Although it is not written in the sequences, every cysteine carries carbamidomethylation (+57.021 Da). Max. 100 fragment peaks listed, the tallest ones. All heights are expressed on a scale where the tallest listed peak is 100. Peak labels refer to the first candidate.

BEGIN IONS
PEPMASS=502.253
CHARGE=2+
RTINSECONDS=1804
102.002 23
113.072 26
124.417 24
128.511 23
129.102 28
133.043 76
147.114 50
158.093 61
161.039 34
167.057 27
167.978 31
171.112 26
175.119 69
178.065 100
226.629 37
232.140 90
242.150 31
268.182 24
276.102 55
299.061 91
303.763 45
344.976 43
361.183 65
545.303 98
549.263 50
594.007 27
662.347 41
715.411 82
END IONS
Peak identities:
133.04  a1
158.09  y1-NH3
175.12  y1
232.14  y2
242.15  int. GLA
361.18  y3
545.30  y5
715.41  y7
Putative peptide: CQGLAIEGR
Assignment confidence: 99%
Mods: only the fixed ones
Monoisotopic mass: 1002.4917 Da
Share of listed intensity explained: 42%
Neutral mass: 1002.491 Da
Order not fixed by the main ion series: C1-Q2, G3-L4, A5-I6

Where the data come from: The sample derives from Drosophila melanogaster. Sample details: extract: affinity pull-down. Proteolytic enzyme: trypsin. Spectra from Q Exactive, fragmentation method HCD.